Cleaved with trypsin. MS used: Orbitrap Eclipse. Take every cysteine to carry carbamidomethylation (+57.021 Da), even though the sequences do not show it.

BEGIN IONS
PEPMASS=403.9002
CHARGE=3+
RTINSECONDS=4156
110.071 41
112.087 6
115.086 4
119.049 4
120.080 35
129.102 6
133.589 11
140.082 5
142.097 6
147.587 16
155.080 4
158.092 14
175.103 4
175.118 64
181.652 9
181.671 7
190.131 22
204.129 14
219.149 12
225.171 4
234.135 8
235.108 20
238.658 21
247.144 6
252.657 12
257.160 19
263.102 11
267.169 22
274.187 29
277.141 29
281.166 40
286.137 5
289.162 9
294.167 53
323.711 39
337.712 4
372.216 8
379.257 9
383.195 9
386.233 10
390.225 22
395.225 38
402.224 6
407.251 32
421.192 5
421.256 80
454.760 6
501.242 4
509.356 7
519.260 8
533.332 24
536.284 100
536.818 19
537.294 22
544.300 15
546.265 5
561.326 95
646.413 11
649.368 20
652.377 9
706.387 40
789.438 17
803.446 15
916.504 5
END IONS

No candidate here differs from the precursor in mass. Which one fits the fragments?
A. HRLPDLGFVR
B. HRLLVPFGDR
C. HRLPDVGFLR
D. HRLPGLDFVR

The answer is HRLPGLDFVR, option D. Matches (b and y ions) = 14 for A, 8 for B, 10 for C and 19 for D.

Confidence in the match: firm
Ions assigned: imm(H) 110.071, imm(R-NH3) 112.087, imm(F) 120.080, b2^2 147.587, int PG 155.080, y1-NH3 158.092, y1 175.118, b3^2 204.129, int FV-CO 219.149, int DF-CO 235.108, int FV 247.144, b4^2 252.657, y2-NH3 257.160, int DF 263.102, y2 274.187, b2-NH3 277.141, b5^2 281.166, int GLD 286.137, b2 294.167, b6^2 337.712, a3 379.257, int PGLD 383.195, b3-NH3 390.225, b7^2 395.225, y7^2 402.224, b3 407.251, y3 421.256, y4-NH3 519.260, a5 533.332, y4 536.284, y9^2 536.818, b5-NH3 544.300, b5 561.326, y5 649.368, y6 706.387, b7 789.438, y7 803.446